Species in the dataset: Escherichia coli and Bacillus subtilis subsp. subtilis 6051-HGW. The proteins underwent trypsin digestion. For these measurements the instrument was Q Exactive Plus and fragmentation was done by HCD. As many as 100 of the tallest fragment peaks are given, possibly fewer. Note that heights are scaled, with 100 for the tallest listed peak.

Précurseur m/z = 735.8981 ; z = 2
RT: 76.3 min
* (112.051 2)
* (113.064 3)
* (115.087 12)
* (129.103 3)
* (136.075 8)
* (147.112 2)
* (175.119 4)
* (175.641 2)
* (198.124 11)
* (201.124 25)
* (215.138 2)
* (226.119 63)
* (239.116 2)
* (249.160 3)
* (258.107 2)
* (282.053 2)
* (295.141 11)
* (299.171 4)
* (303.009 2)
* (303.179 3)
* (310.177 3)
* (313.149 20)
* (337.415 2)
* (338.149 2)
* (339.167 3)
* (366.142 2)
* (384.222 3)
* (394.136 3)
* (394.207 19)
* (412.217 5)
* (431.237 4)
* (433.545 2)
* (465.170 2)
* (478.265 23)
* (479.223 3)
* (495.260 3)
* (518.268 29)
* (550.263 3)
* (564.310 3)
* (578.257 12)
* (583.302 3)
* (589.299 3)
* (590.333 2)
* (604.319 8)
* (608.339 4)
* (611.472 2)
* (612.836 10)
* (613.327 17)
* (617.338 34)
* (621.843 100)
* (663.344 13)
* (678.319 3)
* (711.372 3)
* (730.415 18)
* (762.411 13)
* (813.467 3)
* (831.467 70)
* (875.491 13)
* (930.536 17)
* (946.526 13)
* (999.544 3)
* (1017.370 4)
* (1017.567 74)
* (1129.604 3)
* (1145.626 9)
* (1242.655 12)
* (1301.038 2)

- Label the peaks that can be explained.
  175.119 y1 | 303.179 y2 | 431.237 y3 | 518.268 y4 | 617.338 y5 | 730.415 y6 | 831.467 y7 | 930.536 y8 | 1017.567 y9 | 1145.626 y10 | 621.843 y11++ | 564.310 y10-H2O++ | 612.836 y11-H2O++ | 613.327 y11-NH3++ | 201.124 a2 | 198.124 int(PQ-CO) | 215.138 int(TI) | 226.119 int(PQ) | 295.141 int(PQS-H2O) | 313.149 int(PQS) | 412.217 int(PQSV)

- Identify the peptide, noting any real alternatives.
  DIPQSVTIVSQQR
Confidence: 99%

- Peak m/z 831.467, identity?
  Peak m/z 831.467 -> y7: the last 7 residues (TIVSQQR), charge 1+.